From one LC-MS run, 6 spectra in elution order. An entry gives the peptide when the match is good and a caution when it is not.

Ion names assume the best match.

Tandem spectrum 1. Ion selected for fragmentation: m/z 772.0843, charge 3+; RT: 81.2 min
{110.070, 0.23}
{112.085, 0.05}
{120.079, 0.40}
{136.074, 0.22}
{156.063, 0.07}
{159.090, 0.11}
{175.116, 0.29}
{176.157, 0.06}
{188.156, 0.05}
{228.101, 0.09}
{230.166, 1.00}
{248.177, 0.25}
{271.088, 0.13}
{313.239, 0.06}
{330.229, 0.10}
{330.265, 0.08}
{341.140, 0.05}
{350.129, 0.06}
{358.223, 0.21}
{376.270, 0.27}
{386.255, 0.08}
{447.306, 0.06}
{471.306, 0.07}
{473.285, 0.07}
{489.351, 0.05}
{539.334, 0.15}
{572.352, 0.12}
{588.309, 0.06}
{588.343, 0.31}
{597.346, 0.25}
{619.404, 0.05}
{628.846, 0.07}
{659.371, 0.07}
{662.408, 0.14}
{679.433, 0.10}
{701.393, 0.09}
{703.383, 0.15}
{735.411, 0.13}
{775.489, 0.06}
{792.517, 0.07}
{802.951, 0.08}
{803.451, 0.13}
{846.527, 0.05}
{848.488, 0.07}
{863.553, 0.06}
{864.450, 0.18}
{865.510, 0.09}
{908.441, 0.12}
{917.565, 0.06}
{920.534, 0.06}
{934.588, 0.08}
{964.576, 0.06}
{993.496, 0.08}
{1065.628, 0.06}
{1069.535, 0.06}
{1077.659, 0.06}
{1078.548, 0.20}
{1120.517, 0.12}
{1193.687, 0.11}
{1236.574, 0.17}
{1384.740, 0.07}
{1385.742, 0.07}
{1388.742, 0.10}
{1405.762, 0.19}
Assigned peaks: 112.085: imm R-NH3; 120.079: imm F; 136.074: imm Y; 159.090: imm W; 175.116: y1; 230.166: intact tag; 330.229: a1; 358.223: b1; 471.306: b2; 539.334: y6^2+; 572.352: b3; 662.408: y3-NH3; 679.433: y3; 735.411: b4; 848.488: y4-NH3; 864.450: b5; 865.510: y4; 964.576: y5; 993.496: b6; 1077.659: y6; 1236.574: b8
Call: [TMT6plex]-QLTYEEQDLVWK[TMT6plex]FR picked at isotope +1 (very high, 99%)
Matched intensity: 46%
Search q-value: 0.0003

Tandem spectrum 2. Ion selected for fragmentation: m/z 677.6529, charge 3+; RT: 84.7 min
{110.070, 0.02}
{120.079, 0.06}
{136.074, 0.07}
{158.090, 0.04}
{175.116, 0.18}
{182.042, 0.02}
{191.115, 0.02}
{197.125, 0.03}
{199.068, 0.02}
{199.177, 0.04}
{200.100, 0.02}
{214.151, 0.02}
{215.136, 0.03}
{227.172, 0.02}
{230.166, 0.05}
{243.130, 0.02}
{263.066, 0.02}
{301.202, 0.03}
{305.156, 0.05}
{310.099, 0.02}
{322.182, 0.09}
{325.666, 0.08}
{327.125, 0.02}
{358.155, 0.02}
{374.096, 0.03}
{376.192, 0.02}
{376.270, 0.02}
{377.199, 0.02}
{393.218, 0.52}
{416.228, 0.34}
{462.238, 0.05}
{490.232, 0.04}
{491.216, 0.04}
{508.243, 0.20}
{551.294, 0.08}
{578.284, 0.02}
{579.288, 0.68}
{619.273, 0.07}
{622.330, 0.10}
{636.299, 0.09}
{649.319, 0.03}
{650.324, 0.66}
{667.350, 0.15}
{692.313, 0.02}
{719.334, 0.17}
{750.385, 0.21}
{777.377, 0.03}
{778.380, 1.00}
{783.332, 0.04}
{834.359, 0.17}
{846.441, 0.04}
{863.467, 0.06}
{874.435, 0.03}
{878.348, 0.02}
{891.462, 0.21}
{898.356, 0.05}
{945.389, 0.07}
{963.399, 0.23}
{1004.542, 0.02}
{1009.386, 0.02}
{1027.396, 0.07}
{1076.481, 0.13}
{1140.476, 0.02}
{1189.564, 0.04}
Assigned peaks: 120.079: imm F; 136.074: imm Y; 158.090: y1-NH3; 175.116: y1; 199.177: int LL-CO; 200.100: int AQ; 215.136: int LE-CO; 227.172: int LL; 230.166: intact tag; 243.130: int LE; 263.066: int DM[Oxidation]; 301.202: b1; 305.156: y2-NH3; 322.182: y2; 358.155: int LED; 376.192: y3-NH3; 393.218: y3; 416.228: b2; 490.232: y4-H2O; 491.216: y4-NH3; 508.243: y4; 551.294: a3; 579.288: b3; 619.273: y5-NH3; 622.330: a4; 636.299: y5; 650.324: b4; 719.334: y6-CH4SO; 750.385: a5; 778.380: b5; 783.332: y6; 834.359: y7-CH4SO; 863.467: a6; 874.435: b6-NH3; 891.462: b6; 898.356: y7; 963.399: y8-CH4SO; 1004.542: b7; 1009.386: y8-H2O; 1027.396: y8; 1076.481: y9-CH4SO; 1140.476: y9; 1189.564: y10-CH4SO
Call: [TMT6plex]-ADYAQLLEDM[Oxidation]QN[Deamidated]AFR (very high, 99%)
Matched intensity: 89%
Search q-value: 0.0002

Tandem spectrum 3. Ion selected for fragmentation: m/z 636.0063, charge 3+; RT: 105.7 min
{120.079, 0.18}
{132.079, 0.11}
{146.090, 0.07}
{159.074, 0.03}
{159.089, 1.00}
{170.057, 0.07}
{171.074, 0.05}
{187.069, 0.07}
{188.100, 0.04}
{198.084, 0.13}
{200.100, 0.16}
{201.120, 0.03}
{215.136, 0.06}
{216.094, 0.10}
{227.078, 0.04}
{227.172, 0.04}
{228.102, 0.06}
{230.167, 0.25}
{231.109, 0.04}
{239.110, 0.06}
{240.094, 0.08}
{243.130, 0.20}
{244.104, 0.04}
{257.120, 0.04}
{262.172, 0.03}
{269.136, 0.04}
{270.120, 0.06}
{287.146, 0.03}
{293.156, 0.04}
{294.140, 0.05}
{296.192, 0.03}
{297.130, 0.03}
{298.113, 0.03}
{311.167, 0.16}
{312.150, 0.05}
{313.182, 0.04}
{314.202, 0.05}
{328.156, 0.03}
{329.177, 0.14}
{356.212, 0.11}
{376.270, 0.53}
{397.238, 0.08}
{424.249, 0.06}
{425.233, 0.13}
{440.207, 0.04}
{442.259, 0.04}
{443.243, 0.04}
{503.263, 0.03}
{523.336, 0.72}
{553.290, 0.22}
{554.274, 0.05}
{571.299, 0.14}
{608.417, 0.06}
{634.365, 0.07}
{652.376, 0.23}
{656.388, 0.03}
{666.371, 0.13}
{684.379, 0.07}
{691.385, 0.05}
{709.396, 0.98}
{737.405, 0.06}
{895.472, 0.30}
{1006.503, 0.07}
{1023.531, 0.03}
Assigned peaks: 120.079: imm F; 159.074: int GE-CO; 159.089: imm W; 187.069: int GE; 188.100: a2; 198.084: b2-H2O; 200.100: int AQ; 201.120: int SI; 215.136: int LE-CO; 216.094: b2; 227.172: int IL; 230.167: intact tag; 243.130: int LE; 244.104: int WG; 257.120: int QQ; 262.172: y2^2+; 296.192: int SIL-H2O; 311.167: b3-H2O; 312.150: b3-NH3; 313.182: int LAQ; 314.202: int SIL; 328.156: int AQQ; 329.177: b3; 356.212: int ILE; 376.270: y1; 424.249: b4-H2O; 425.233: b4-NH3; 442.259: b4; 443.243: int SILE; 503.263: y6-H2O^2+; 523.336: y2; 553.290: b5-H2O; 554.274: b5-NH3; 571.299: b5; 634.365: y3-H2O; 652.376: y3; 656.388: a6; 666.371: b6-H2O; 684.379: b6; 691.385: y4-H2O; 709.396: y4; 737.405: b7-H2O; 895.472: y5; 1006.503: y6-NH3; 1023.531: y6
Call: QSILELAQQWGEFK[TMT6plex] (very high, 99%)
Matched intensity: 87%
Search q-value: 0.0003

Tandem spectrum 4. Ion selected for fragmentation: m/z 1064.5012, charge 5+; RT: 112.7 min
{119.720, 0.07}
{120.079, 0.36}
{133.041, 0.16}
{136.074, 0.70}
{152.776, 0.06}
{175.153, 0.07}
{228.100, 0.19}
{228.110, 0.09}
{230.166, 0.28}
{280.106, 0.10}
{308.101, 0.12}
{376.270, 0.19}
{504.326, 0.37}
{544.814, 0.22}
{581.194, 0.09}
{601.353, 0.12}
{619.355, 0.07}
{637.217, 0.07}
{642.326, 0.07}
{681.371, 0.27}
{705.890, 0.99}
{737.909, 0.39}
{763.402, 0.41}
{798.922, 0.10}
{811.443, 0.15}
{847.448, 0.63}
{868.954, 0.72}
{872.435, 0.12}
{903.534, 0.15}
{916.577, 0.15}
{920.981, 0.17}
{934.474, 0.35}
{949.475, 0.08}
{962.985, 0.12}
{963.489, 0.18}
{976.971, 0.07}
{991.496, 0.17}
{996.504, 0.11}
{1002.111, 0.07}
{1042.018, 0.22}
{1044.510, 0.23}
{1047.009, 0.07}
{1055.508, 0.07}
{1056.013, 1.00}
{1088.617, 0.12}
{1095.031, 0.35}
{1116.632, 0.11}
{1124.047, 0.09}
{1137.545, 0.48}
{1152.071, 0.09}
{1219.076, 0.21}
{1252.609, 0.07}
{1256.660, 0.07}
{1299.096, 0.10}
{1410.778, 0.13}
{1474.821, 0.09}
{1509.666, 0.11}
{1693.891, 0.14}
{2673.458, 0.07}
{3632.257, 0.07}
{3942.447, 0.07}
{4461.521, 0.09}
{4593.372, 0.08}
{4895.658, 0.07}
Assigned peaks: 120.079: imm F; 133.041: imm C(cam); 136.074: imm Y; 230.166: intact tag; 280.106: int C[Carbamidomethyl]F-CO; 308.101: int C[Carbamidomethyl]F; 376.270: y1; 504.326: y2; 544.814: b6^2+; 601.353: b7^2+; 619.355: y3; 681.371: b8^2+; 705.890: y8^2+; 737.909: b9^2+; 763.402: y9^2+; 798.922: y10^2+; 811.443: b10^2+; 847.448: y11^2+; 868.954: b11^2+; 916.577: b4; 920.981: y12^2+; 934.474: b12^2+; 962.985: b13^2+; 963.489: b13^2+ isotope; 991.496: b14^2+; 996.504: y6; 1044.510: y14^2+; 1047.009: b15-H2O^2+; 1056.013: b15^2+; 1088.617: b6; 1095.031: y15^2+; 1137.545: b16^2+; 1219.076: b17^2+; 1252.609: y18^2+; 1299.096: b18^2+; 1410.778: y8; 1474.821: b9; 1693.891: y11
Call: [TMT6plex]-TIK[TMT6plex]DGDIC[Carbamidomethyl]LFDMGGEYYC[Carbamidomethyl]FASDITC[Carbamidomethyl]SFPAN[Deamidated]GK[TMT6plex]FTEDQK[TMT6plex] (very high, 99%)
Matched intensity: 82%
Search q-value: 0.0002

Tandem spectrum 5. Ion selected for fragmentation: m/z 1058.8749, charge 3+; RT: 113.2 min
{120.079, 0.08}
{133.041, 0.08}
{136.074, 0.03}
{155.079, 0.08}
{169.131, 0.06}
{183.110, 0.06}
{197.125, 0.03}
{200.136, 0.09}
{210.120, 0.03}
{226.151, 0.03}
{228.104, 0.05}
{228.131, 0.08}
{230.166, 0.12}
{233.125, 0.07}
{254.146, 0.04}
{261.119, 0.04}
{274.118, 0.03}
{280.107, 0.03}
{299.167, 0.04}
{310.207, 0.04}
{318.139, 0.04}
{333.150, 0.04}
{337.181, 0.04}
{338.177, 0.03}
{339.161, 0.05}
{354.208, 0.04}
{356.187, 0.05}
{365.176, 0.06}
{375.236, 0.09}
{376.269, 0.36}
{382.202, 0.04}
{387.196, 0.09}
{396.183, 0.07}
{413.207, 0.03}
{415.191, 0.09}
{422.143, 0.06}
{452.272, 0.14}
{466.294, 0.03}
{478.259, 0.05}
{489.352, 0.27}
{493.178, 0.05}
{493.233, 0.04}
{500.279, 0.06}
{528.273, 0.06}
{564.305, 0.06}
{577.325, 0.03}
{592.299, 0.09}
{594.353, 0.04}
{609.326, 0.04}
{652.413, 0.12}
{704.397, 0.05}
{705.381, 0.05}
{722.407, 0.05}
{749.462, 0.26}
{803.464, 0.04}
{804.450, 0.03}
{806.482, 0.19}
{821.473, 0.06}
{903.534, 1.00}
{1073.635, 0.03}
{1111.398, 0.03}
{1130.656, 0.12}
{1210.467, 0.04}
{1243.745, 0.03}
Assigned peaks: 120.079: imm F; 133.041: imm C(cam); 136.074: imm Y; 155.079: int GP; 169.131: int PV-CO; 197.125: int PV; 200.136: a2; 210.120: b2-H2O; 228.131: b2; 230.166: intact tag; 233.125: int PY-CO; 254.146: int GPV; 261.119: int PY; 274.118: int C[Carbamidomethyl]L; 299.167: int NAL; 310.207: int PVL; 318.139: int GPY; 333.150: int FNA; 338.177: b3-H2O; 339.161: b3-NH3; 356.187: b3; 375.236: y4^2+; 376.269: y1; 382.202: int VQGP; 396.183: b4-NH3; 413.207: b4; 415.191: int PGPY; 422.143: int C[Carbamidomethyl]FN; 452.272: y6^2+; 489.352: y2; 493.178: int C[Carbamidomethyl]FNA; 493.233: b5-NH3; 528.273: int PGPYI; 592.299: b6-NH3; 609.326: b6; 652.413: y3; 704.397: b7-H2O; 705.381: b7-NH3; 722.407: b7; 749.462: y4; 803.464: b8-H2O; 804.450: b8-NH3; 806.482: y5; 821.473: b8; 903.534: y6; 1073.635: y8; 1130.656: y9; 1243.745: y10
Call: QVQGPVLVEDTC[Carbamidomethyl]LC[Carbamidomethyl]FNALGGLPGPYIK[TMT6plex] (very high, 99%)
Matched intensity: 86%
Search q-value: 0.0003

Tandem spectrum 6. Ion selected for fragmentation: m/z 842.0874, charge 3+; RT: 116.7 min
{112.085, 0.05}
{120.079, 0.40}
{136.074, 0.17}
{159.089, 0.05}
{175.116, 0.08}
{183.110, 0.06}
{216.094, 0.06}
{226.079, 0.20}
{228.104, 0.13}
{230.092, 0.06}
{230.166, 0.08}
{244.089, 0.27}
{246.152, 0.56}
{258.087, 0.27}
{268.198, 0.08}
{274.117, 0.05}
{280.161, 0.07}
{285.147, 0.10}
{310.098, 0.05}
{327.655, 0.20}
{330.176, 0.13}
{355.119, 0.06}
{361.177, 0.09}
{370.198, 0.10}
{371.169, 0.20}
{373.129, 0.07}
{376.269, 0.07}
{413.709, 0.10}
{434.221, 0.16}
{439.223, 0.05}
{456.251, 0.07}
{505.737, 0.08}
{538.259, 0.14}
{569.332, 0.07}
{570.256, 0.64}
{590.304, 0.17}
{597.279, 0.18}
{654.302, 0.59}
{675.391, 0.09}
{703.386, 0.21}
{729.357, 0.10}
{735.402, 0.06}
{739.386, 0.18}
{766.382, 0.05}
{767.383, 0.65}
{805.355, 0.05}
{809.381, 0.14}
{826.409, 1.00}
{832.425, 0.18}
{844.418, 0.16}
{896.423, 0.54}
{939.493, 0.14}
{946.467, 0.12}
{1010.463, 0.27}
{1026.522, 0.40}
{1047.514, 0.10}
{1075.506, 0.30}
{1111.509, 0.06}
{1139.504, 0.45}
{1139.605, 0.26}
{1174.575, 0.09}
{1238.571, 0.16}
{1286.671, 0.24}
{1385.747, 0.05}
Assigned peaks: 112.085: imm R-NH3; 120.079: imm F; 136.074: imm Y; 175.116: y1; 216.094: int EN-CO; 226.079: int EN-H2O; 230.092: int PC[Carbamidomethyl]-CO; 230.166: intact tag; 244.089: int EN; 246.152: y2; 258.087: int PC[Carbamidomethyl]; 274.117: int C[Carbamidomethyl]I; 355.119: int ENE-H2O; 371.169: int LPC[Carbamidomethyl]; 373.129: int ENE; 413.709: y7^2+; 434.221: b2; 439.223: y4-NH3; 456.251: y4; 569.332: y5; 590.304: b4-CH4SO; 597.279: b3; 654.302: b4; 703.386: b5-CH4SO; 729.357: y6; 739.386: a5; 767.383: b5; 809.381: y7-NH3; 826.409: y7; 832.425: b6-CH4SO; 896.423: b6; 939.493: y8; 946.467: b7-CH4SO; 1010.463: b7; 1026.522: y9; 1075.506: b8-CH4SO; 1111.509: a8; 1139.504: b8; 1139.605: y10; 1174.575: b9-CH4SO; 1238.571: b9; 1286.671: y11; 1385.747: y12
Call: [TMT6plex]-GM[Oxidation]YGIENEVFLSLPC[Carbamidomethyl]ILN[Ammonia-loss]AR (moderate, 75%)

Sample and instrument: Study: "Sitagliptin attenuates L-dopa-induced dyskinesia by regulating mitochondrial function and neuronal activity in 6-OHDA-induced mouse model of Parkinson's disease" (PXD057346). Organism: Mus musculus. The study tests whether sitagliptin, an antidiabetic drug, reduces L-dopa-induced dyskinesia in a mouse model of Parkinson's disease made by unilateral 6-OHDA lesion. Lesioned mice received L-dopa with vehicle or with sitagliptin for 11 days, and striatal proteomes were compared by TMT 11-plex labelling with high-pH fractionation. Conditions of this sample: run type: fraction series; material: striatum; mixed conditions: vehicle + L-dopa and sitagliptin + L-dopa; fraction: fraction 07. Enzymatic digestion was performed using trypsin. Spectra from Orbitrap Exploris 240, fragmentation method HCD.